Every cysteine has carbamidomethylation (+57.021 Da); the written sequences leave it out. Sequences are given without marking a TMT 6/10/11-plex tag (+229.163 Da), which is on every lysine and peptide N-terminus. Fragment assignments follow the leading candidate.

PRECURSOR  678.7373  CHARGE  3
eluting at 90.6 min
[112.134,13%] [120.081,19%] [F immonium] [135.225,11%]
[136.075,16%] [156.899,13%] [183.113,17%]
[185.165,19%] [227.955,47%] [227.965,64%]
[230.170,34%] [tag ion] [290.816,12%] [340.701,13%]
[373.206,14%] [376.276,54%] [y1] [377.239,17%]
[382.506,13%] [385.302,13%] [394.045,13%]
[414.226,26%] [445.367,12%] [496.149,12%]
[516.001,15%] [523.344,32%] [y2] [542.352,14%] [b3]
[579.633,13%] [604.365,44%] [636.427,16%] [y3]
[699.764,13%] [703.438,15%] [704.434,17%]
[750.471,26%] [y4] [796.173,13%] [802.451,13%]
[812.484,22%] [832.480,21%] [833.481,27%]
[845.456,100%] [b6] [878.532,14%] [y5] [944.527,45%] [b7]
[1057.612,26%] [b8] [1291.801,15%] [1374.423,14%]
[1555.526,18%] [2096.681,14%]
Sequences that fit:
#1 VVNSSEVIVQNLFK [0.99]
PTMs: only the fixed ones
Chemical formula: C87[13C]8H158N20[15N]2O26
Error: -1.3 ppm
Bonds covered: 9 of 13
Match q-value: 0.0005
From protein: Eukaryotic translation elongation factor, selenocysteine-specific (eEFSec, Q9W2H0)
Residues: 428-441
Species: Drosophila melanogaster
Observed mass: 2033.190 Da
Order taken from the database: V1-N3, S4-E6

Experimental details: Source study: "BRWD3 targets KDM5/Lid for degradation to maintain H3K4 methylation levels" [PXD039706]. The sample is from Drosophila melanogaster. The peptides come from proteins digested with trypsin. For these measurements the instrument was Orbitrap Fusion and fragmentation was done by HCD.